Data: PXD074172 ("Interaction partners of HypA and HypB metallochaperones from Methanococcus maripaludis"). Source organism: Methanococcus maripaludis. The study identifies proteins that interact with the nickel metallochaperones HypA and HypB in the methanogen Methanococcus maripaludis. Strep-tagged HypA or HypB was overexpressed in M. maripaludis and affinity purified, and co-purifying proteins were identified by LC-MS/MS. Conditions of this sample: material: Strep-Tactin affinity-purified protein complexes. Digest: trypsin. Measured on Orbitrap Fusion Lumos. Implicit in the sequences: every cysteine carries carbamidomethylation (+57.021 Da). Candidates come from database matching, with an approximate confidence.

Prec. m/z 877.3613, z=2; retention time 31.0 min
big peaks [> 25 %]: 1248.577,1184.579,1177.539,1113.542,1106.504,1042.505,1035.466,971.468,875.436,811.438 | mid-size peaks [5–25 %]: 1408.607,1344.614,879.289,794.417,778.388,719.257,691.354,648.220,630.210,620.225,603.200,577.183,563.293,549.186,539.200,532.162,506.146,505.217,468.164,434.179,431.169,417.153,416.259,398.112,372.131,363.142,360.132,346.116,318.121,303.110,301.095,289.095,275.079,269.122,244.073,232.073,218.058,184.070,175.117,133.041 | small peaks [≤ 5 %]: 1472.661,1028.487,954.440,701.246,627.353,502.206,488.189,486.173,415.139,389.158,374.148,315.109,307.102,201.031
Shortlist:
* GCGACAAACPSGAM[+15.9949]QLR, probability 0.99
Formula: C66H112N24O24S4
Explained intensity: 84%
Backbone bonds with an ion: 13 of 16
Protein match: H(2)/formate:CoB-CoM heterodisulfide,ferredoxin reductase subunit A (hdrA, Q6LWL2)
Location: 619-635
Organism: Methanococcus maripaludis
Observed mass: 1752.708 Da
Residues whose order the peaks leave open: G1-C2, G12-A13, Q15-L16
Fragment ions: 133.04 = imm C(cam) | 175.12 = y1 | 218.06 = b2 | 232.07 = int. AC | 275.08 = b3 | 289.10 = int. CGA | 303.11 = int. ACA | 318.12 = a4 | 346.12 = b4 | 360.13 = int. GACA | 374.15 = int. ACAA | 416.26 = y3 | 506.15 = b5 | 549.19 = a6 | 563.29 = y4 | 577.18 = b6 | 620.23 = a7 | 627.35 = y6-CH4SO | 630.21 = b7-H2O | 648.22 = b7 | 691.35 = y6 | 701.25 = b8-H2O | 719.26 = b8 | 778.39 = y7 | 811.44 = y8-CH4SO | 875.44 = y8 | 879.29 = b9 | 971.47 = y9-CH4SO | 1035.47 = y9 | 1042.51 = y10-CH4SO | 1106.50 = y10 | 1113.54 = y11-CH4SO | 1177.54 = y11 | 1184.58 = y12-CH4SO | 1248.58 = y12 | 1344.61 = y13-CH4SO | 1408.61 = y13 | 1472.66 = y15-CH4SO